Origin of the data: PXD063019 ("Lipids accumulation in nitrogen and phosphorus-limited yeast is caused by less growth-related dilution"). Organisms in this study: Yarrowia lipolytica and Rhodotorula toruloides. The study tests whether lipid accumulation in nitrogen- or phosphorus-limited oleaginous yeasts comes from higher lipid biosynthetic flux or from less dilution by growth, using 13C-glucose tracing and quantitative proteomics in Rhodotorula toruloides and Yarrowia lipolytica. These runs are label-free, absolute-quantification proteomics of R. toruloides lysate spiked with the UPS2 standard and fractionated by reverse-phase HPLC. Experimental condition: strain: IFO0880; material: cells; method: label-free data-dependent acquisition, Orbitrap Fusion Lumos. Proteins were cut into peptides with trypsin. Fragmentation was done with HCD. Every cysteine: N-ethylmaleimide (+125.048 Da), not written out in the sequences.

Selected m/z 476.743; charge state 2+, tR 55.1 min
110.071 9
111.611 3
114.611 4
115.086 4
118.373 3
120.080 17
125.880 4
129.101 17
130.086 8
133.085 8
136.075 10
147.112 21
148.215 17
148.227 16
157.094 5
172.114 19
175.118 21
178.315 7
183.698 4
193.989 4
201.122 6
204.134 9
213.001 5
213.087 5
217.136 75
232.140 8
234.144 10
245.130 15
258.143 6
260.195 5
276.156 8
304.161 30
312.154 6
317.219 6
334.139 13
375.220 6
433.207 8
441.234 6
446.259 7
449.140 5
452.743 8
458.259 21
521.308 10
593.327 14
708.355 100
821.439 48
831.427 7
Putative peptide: MLDFAVEK
Est. probability: 99%
Mods: none; Chemical formula: C43H69N9O13S; Calculated monoisotopic mass: 951.4736 Da; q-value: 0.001; Protein: RHTO0S06e02278g1_1 (RHTO0S_06e02278g, A0A061B3E0); Residues: 1324-1331; Species: Rhodotorula toruloides; Measured neutral mass: 951.471 Da
Assigned peaks: 120.080: imm(F); 129.101: y1-H2O; 130.086: y1-NH3; 147.112: y1; 217.136: a2; 245.130: b2; 258.143: y2-H2O; 276.156: y2; 334.139: internal DFA; 375.220: y3; 433.207: internal DFAV; 446.259: y4; 593.327: y5; 708.355: y6; 821.439: y7